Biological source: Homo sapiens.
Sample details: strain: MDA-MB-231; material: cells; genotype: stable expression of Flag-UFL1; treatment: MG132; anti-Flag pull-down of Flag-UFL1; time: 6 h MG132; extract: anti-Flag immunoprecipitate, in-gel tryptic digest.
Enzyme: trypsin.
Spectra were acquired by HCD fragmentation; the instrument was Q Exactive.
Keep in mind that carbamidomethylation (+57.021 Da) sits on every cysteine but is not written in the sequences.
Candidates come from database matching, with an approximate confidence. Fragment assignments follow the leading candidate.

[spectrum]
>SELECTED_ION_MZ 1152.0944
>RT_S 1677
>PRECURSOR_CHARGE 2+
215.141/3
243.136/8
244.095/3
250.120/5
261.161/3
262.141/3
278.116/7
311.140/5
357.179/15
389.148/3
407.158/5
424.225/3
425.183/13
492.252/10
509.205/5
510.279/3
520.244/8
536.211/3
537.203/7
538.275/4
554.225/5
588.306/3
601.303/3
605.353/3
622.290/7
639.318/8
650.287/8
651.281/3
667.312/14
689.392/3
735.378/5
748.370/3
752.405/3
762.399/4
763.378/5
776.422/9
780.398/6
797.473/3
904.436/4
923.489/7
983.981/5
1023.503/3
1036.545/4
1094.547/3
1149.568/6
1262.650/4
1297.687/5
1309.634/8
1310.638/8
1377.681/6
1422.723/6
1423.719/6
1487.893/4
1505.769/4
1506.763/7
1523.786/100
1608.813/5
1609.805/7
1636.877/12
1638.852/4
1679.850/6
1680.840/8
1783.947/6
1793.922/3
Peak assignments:
1523.786: y13
357.179: b3
667.312: b5
425.183: internal NYF
1636.877: y14
492.252: a4
776.422: y7
520.244: b4
639.318: a5
650.287: b5-NH3
243.136: b2
923.489: y8
1506.763: y13-NH3
278.116: internal NY
780.398: b6
1783.947: y15
250.120: internal NY-CO
763.378: b6-NH3
407.158: internal ENY
1297.687: y11
554.225: internal ENYF
311.140: internal YF
1505.769: y13-H2O
762.399: y13++
748.370: internal PEFNLF
689.392: y6
510.279: y9-NH3++
424.225: internal YFI
601.303: internal PEFNL
389.148: internal ENY-H2O
215.141: a2
244.095: internal EN
752.405: a6
262.141: y2
261.161: internal FI
Candidates, best first:
* LENYFIPEFNLFSSNLIDK (firm, 99%)
Modified residues: none | Elemental formula: C109H159N23O32 | Matched intensity: 69% | Protein match: Cyclic GMP-AMP synthase (CGAS, Q8N884) | Residues: 480-498 | Organism: Homo sapiens | Order not fixed by the main ion series: L1-E2, P7-E8, F9-L11, S14-I17, D18-K19